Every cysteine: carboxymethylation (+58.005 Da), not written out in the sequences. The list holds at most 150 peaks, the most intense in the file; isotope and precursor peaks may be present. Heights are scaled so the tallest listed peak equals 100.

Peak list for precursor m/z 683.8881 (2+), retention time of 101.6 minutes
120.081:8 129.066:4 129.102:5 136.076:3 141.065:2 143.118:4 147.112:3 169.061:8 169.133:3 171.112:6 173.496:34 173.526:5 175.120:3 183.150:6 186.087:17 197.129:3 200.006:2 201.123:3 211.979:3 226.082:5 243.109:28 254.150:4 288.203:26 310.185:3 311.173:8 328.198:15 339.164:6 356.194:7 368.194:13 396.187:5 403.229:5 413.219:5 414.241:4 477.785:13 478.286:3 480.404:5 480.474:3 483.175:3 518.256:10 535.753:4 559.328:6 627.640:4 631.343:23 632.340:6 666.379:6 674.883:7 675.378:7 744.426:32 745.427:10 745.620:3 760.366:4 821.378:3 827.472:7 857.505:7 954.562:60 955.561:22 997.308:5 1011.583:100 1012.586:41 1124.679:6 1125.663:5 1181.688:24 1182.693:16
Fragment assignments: 175.120 is y1, 288.203 is y2, 403.229 is y3, 518.256 is y4, 631.343 is y5, 744.426 is y6, 857.505 is y7, 954.562 is y8, 477.785 is y8++, 1011.583 is y9, 1124.679 is y10, 1181.688 is y11, 186.087 is b2, 243.109 is b3, 356.194 is b4, 413.219 is b5, 169.061 is b2-NH3, 226.082 is b3-NH3, 339.164 is b4-NH3, 396.187 is b5-NH3, 328.198 is a4, 674.883 is p-H2O++, 143.118 is internal GL-CO, 171.112 is internal GL, 478.286 is y8++ isotope, 745.427 is y6 isotope, 955.561 is y8 isotope, 1012.586 is y9 isotope, 1182.693 is y11 isotope
Best hit: GQGLGPILLDDLR
Posterior probability: 99%
Modifications: none
Monoisotopic mass: 1365.7616 Da
Error: +0.0 ppm
Explained intensity: 73%
Cleavages seen: 11 of 12
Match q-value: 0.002
Order not fixed by the main ion series: G1-Q2

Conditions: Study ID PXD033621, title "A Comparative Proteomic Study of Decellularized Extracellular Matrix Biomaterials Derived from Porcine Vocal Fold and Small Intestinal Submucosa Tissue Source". Species sampled: Sus scrofa. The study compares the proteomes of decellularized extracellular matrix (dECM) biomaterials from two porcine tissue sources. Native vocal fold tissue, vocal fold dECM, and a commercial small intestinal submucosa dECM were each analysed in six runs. Conditions of this sample: material: vocal fold; treatment: decellularized. Protease used: trypsin. Instrument for these spectra: Orbitrap Fusion.